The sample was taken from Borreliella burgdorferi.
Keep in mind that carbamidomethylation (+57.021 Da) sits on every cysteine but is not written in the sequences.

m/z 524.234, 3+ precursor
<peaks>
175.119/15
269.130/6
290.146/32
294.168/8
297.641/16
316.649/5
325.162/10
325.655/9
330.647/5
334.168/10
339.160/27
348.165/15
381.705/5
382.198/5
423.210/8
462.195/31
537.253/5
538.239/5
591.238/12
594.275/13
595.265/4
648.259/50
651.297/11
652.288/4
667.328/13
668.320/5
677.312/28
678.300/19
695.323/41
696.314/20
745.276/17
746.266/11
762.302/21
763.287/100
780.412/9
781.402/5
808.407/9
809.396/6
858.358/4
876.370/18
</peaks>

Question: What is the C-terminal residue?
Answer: That is arginine (R).

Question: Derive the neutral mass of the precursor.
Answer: Computed: 1569.680 Da. Method: (m/z − 1.00728) × 3.

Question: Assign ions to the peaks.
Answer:
175.119: y1
269.130: b4 2+
290.146: y2
294.168: b2
297.641: b5 2+
339.160: b6-H2O 2+
348.165: b6 2+
423.210: b3
462.195: y4
537.253: b4
591.238: y5
594.275: b5
648.259: y6
667.328: a6
668.320: a6 13C
677.312: b6-H2O
678.300: b6-NH3
695.323: b6
745.276: y7-H2O
746.266: y7-NH3
763.287: y7
780.412: a7
781.402: a7 13C
808.407: b7
858.358: y8-H2O
876.370: y8

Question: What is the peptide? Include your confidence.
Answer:
- RHENGTIN[+0.9840]GEGDDR - near certain, 99%

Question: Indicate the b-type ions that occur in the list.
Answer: b2, b3, b4, b5, b6 and b7.

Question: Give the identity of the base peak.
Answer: m/z: 763.287 | Ion: y7 | Description: the last 7 residues (NGEGDDR), charge 1+

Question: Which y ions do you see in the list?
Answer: y1, y2, y4, y5, y6, y7 and y8.

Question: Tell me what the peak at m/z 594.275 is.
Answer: Ion: b5. m/z: 594.275. Corresponds to the first 5 residues (RHENG), charge 1+.